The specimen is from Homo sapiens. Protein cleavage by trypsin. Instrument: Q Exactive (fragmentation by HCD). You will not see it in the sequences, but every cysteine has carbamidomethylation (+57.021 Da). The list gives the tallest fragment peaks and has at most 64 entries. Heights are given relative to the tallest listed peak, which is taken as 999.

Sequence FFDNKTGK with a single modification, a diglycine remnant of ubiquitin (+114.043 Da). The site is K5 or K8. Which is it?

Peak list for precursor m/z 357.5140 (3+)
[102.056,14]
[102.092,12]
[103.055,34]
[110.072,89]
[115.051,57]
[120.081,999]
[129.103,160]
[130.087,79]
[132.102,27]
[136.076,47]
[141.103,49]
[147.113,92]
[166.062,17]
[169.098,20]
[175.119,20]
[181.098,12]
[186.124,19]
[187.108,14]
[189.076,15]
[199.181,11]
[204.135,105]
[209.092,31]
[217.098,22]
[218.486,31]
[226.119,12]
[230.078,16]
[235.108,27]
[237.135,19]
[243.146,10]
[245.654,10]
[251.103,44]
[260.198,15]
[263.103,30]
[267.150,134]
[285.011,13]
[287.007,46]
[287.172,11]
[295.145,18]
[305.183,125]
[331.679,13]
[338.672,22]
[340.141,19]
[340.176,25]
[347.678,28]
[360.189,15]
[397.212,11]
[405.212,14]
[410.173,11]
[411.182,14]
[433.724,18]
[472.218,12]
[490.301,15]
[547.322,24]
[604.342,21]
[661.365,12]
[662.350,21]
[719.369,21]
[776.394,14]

Answer: K5 (FFDNK[+114.0429]TGK). The ion evidence from y1 at 147.113, y2 at 204.135 and y3 at 305.183 matches a modified K5 and not a modification on K8.

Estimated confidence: 0.99
Fragment annotation: y1 = 147.113 | y2 = 204.135 | y3 = 305.183 | y4 = 547.322 | y5 = 661.365 | y6 = 776.394 | b2 = 295.145 | b3 = 410.173 | y1-H2O = 129.103 | y1-NH3 = 130.087 | y2-H2O = 186.124 | y2-NH3 = 187.108 | y3-H2O = 287.172 | a2 = 267.150 | int DN = 230.078 | int FD-CO = 235.108 | int FD = 263.103 | int DNK[+114.0429] = 472.218 | imm(F) = 120.081